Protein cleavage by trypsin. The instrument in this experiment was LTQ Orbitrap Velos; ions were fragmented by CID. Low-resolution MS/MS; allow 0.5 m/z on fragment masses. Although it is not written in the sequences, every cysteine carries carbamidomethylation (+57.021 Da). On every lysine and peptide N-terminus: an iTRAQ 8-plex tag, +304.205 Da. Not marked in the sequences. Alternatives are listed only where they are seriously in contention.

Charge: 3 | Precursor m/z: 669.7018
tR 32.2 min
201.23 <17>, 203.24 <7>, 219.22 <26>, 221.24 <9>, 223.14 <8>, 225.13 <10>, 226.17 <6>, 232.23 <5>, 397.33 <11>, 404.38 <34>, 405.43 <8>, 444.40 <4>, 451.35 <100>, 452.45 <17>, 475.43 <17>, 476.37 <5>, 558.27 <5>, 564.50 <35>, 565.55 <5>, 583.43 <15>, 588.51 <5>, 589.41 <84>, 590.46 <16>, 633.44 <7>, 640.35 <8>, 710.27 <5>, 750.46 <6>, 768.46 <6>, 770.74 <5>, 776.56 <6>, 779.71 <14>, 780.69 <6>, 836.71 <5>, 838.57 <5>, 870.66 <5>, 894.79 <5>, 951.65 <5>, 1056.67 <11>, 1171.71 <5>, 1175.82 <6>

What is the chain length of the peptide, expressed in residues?
Length: 14 residues.

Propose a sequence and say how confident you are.
VANPPSDADGQSLK
Reliability: confident, 99%

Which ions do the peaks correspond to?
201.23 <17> [none], 203.24 <7> [none], 219.22 <26> [none], 221.24 <9> [none], 223.14 <8> [none], 225.13 <10> [none], 226.17 <6> [none], 232.23 <5> [none], 397.33 <11> [none], 404.38 <34> [b1], 405.43 <8> [b1 13C], 444.40 <4> [none], 451.35 <100> [y1], 452.45 <17> [y1 13C], 475.43 <17> [b2], 476.37 <5> [none], 558.27 <5> [none], 564.50 <35> [y2], 565.55 <5> [y2 13C], 583.43 <15> [none], 588.51 <5> [none], 589.41 <84> [b3], 590.46 <16> [b3 13C], 633.44 <7> [y3-H2O], 640.35 <8> [none], 710.27 <5> [none], 750.46 <6> [none], 768.46 <6> [none], 770.74 <5> [none], 776.56 <6> [none], 779.71 <14> [y4], 780.69 <6> [y4 13C], 836.71 <5> [y5], 838.57 <5> [none], 870.66 <5> [b6], 894.79 <5> [none], 951.65 <5> [y6], 1056.67 <11> [b8], 1171.71 <5> [b9], 1175.82 <6> [none]